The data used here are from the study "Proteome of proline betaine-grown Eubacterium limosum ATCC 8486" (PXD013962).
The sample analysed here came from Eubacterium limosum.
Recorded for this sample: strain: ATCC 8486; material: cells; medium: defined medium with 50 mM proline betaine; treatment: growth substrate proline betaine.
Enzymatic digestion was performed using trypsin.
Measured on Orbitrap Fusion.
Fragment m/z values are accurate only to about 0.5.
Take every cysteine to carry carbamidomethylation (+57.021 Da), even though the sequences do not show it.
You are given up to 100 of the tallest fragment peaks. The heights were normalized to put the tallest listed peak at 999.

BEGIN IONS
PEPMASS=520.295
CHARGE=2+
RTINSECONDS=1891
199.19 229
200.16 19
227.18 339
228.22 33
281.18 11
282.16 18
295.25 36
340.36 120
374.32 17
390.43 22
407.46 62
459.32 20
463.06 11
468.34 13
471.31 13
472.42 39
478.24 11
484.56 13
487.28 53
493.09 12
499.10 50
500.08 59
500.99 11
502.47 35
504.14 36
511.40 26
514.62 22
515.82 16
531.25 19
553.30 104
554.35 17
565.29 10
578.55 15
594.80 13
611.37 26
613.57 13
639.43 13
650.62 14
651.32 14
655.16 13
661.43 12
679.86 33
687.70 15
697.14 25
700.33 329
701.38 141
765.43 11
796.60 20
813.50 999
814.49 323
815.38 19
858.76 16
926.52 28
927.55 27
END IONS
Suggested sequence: LLLFYDAGK (confidence 0.99)
Molecular formula: C51H78N10O13 | Theoretical neutral mass: 1038.5750 Da | Share of listed intensity explained: 77% | Backbone bonds with an ion: 4 of 8 | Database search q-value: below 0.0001
Identified fragments: 553.30 [y5], 700.33 [y6], 813.50 [y7], 407.46 [y7^2], 926.52 [y8], 227.18 [b2], 340.36 [b3], 487.28 [b4], 199.19 [a2], 511.40 [p-H2O^2], 554.35 [y5 13C], 701.38 [y6 13C], 814.49 [y7 13C]